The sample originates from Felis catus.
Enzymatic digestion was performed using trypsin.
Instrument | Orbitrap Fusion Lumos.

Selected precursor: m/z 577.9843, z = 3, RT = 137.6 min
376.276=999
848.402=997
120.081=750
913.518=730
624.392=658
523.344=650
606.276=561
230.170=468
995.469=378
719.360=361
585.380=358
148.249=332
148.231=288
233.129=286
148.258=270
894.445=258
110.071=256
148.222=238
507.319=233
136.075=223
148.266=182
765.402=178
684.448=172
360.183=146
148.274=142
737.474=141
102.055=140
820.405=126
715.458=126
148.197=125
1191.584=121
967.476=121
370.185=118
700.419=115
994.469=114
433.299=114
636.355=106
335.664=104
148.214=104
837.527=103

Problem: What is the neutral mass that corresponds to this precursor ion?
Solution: 1730.931 Da, obtained as 3 × (m/z − 1.00728).

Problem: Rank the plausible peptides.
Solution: {"(tmt)-SC(cam)EIEFLTFK(tmt)": 0.99}

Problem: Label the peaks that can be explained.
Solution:
102.06 → imm(E)
120.08 → imm(F)
230.17 → cleaved tag
376.28 → y1
523.34 → y2
606.28 → b3
624.39 → y3
719.36 → b4
737.47 → y4
820.41 → a5
848.40 → b5
967.48 → a6
995.47 → b6
1191.58 → b8-H2O